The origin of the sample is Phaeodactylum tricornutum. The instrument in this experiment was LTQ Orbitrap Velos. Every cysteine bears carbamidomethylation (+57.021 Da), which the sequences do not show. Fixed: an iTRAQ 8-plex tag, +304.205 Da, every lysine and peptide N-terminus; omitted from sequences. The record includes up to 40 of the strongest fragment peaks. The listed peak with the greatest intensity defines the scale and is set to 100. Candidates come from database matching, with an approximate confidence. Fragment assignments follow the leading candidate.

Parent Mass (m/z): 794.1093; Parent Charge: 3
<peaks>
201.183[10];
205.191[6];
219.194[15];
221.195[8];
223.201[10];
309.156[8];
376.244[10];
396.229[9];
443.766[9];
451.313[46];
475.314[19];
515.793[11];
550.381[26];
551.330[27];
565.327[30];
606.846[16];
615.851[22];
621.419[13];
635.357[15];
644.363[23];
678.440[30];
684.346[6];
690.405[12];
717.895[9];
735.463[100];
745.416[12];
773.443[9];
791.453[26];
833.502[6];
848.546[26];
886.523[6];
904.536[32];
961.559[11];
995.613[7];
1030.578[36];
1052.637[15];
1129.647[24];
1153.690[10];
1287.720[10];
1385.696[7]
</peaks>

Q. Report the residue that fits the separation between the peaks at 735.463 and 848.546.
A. The residue mass of leucine or isoleucine (L/I) is 113.084, which matches the gap of 113.083.

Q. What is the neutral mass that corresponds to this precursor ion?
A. Using (m/z − 1.00728) × 3, the mass is 2379.306 Da.

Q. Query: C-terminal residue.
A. Lysine (K)

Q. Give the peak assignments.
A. y1 at 451.313; y2 at 550.381; y3 at 621.419; y4 at 678.440; y5 at 735.463; y6 at 848.546; y7 at 995.613; y8 at 1052.637; y9 at 1153.690; b1 at 376.244; b2 at 475.314; b4 at 690.405; b5 at 791.453; b6 at 904.536; b7 at 961.559; b11 at 1385.696; b5-H2O at 773.443; b6-H2O at 886.523; b8-H3PO4 at 1030.578; b9-H3PO4 at 1129.647; b11-H3PO4 at 1287.720

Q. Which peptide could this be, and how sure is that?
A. AVSQTIGS[Phospho]VTGFLGGAVK
Match confidence: firm, 99%